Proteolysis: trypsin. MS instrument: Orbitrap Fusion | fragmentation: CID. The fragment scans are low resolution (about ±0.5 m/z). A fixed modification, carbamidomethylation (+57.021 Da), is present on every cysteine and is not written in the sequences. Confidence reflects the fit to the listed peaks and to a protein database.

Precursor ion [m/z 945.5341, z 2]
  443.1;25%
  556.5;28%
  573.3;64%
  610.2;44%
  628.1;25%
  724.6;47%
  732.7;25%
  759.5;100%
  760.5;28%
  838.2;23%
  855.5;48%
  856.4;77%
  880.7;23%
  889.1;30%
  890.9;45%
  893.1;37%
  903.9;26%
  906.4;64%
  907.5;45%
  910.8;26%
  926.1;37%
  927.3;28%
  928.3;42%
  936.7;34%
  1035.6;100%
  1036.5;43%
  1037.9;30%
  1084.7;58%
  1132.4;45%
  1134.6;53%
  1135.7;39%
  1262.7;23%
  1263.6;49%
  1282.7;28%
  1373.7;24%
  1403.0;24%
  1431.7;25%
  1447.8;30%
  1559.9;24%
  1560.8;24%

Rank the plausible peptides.
SLIEGQKVEFSVIQGQK
Est. probability: 0.99
Other candidates: none found

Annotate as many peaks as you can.
573.3 y5; 759.5 y7; 906.4 y8; 1035.6 y9; 1134.6 y10; 1262.7 y11; 1447.8 y13; 724.6 y13++; 628.1 b6; 855.5 b8; 1373.7 y12-NH3; 1559.9 y14-NH3; 443.1 b4 or y4-NH3; 610.2 b6-H2O or b11++; 936.7 parent-H2O++; 760.5 y7 isotope; 907.5 y8 isotope; 1036.5 y9 isotope; 1135.7 y10 isotope; 1560.8 y14-NH3 isotope

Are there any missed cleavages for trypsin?
The peptide has 1, after K7.

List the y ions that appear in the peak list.
y5, y7, y8, y9, y10, y11 and y13.